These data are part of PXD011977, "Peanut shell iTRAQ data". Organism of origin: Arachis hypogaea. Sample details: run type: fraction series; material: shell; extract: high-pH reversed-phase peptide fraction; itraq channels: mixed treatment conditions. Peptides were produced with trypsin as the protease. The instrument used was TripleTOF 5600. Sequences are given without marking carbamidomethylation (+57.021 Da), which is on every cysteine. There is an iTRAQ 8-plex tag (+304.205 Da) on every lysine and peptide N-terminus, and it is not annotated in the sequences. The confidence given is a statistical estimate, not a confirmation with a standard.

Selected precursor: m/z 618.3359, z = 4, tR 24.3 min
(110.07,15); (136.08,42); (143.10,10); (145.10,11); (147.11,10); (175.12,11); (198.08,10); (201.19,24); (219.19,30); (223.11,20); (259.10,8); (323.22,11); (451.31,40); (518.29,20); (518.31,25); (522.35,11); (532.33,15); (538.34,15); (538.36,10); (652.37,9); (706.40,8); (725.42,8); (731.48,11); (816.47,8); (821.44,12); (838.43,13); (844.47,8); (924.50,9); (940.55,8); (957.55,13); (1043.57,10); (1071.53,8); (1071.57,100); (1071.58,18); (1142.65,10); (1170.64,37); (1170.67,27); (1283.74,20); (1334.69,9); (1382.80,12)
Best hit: RN[Ammonia-loss]GQTLNVLVSYDANSK
P(correct): 40%
Not ruled out: RNGQ[Ammonia-loss]TLNVLVSYDANSK (25%); RNGQTLN[Ammonia-loss]VLVSYDANSK (5%)
Explained peaks, assuming the first: 451.31 y(1), 538.36 y(2), 844.47 b(5), 957.55 b(6), 1071.58 b(7), 1170.64 b(8), 1283.74 b(9), 1382.80 b(10), 706.40 y(4)-NH3, 821.44 y(5)-NH3, 1071.53 y(7)-NH3, 136.08 Imm-Y